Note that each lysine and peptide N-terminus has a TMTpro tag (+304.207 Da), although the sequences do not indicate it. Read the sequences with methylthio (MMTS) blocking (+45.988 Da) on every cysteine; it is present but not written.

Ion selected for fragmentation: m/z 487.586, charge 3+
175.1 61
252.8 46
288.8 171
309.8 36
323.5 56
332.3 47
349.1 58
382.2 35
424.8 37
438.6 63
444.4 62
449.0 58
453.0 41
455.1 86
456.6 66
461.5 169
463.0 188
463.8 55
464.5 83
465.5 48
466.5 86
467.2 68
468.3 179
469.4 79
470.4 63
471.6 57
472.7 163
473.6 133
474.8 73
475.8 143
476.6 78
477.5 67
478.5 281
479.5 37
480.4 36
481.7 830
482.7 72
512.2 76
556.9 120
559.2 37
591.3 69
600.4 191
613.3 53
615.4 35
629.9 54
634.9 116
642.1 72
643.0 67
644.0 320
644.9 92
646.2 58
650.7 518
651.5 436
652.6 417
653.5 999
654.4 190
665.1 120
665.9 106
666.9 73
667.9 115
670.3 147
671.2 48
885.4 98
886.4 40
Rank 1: RDSQGTYSSR
Confidence in the match: firm
Modifications: only the fixed ones | Calculated monoisotopic mass: 1459.7340 Da | Bond coverage: 8 of 9 | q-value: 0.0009 | Measured neutral mass: 1459.736 Da
Fragment assignments: 288.8 b2++ | 349.1 y3 | 424.8 b5++ | 461.5 b1 | 466.5 b6-H2O++ | 481.7 precursor-H2O+++ | 512.2 y4 | 556.9 b7++ | 559.2 b2-NH3 | 600.4 b8++ | 613.3 y5 | 634.9 b9-H2O++ | 644.0 b9++ | 670.3 y6 | 671.2 y6 isotope | 885.4 y8 | 886.4 y8 isotope

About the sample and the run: The sample was prepared from Homo sapiens. Conditions of this sample: strain: neuroblastoma cell line expressing inducible ALK-BirA*; material: cells; extract: streptavidin pull-down of biotinylated proteins. Proteolysis: trypsin. Instrument: Orbitrap Fusion Lumos, CID. Fragment m/z values are accurate only to about 0.5.